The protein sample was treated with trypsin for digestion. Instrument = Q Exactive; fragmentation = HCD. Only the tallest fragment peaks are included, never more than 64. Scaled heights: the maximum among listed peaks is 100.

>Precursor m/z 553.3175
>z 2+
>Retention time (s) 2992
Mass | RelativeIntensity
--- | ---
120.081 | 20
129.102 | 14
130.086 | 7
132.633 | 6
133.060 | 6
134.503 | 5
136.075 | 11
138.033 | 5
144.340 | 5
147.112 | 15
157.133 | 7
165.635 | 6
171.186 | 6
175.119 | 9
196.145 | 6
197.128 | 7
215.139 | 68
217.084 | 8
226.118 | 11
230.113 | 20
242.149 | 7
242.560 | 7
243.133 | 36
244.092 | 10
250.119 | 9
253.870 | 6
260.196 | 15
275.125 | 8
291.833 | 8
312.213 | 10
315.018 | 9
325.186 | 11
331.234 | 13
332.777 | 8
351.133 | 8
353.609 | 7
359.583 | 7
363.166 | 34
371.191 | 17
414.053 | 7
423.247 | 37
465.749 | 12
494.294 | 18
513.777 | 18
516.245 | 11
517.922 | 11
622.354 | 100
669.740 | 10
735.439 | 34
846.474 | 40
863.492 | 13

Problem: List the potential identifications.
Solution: LEQIGAYALK
Match confidence: confident, 99%
Runners-up: none

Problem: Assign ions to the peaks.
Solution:
mz,ion
129.102,y1-H2O
130.086,y1-NH3
136.075,imm(Y)
147.112,y1
215.139,a2
242.149,int. QI
243.133,b2
260.196,y2
331.234,y3
363.166,int. GAYA
371.191,b3
494.294,y4
622.354,y6
735.439,y7
846.474,y8-NH3
863.492,y8

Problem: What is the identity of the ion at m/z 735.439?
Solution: m/z 735.439 is y7: the last 7 residues (IGAYALK), charge 1+.

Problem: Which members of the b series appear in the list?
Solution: b2 and b3.